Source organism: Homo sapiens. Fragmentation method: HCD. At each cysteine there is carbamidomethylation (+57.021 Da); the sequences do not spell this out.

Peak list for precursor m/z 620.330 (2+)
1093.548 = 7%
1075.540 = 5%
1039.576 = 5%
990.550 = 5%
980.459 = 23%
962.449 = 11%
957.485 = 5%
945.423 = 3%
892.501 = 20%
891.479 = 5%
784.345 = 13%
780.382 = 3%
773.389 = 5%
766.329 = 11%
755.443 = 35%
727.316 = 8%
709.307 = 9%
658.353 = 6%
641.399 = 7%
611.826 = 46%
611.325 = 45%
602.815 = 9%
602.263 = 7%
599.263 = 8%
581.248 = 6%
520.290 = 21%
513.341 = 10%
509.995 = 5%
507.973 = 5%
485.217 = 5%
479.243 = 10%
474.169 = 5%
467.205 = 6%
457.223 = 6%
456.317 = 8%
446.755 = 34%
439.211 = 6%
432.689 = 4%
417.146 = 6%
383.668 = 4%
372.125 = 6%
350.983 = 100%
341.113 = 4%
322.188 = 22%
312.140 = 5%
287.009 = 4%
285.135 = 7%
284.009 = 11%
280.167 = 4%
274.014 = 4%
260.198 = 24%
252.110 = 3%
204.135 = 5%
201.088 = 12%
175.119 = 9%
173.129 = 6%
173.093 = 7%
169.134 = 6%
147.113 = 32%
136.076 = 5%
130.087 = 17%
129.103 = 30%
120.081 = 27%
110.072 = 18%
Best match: EAFHNQGPVIK (confidence 0.99)
Mods: none; Calculated monoisotopic mass: 1238.6408 Da; Matched intensity: 66%; Cleavages seen: 8 of 10; Source protein: Small ribosomal subunit protein uS7m (MRPS7, Q9Y2R9); Location: 211-221; Protein's organism: Homo sapiens; Precursor neutral mass: 1238.645 Da
Fragment ions:
  611.826 precursor-H2O(2+) 13C
  611.325 precursor-H2O(2+)
  755.443 y(7)
  446.755 y(8)(2+)
  147.113 y(1)
  129.103 y(1)-H2O
  120.081 imm. F
  260.198 y(2)
  980.459 b(9)
  520.290 y(9)(2+)
  892.501 y(8)
  110.072 imm. H
  130.087 y(1)-NH3
  784.345 b(7)
  201.088 b(2)
  766.329 b(7)-H2O
  962.449 b(9)-H2O
  513.341 y(5)
  709.307 b(6)-H2O
  727.316 b(6)
  456.317 y(4)
  599.263 b(5)
  1093.548 b(10)
  173.093 a(2)
  641.399 y(6)
  285.135 FH internal
  581.248 b(5)-H2O
  457.223 a(4)
  467.205 b(4)-H2O
  1075.540 b(10)-H2O
  1039.576 y(9)
  485.217 b(4)
  432.689 b(8)-NH3(2+)
  383.668 b(7)-H2O(2+)
  252.110 HN internal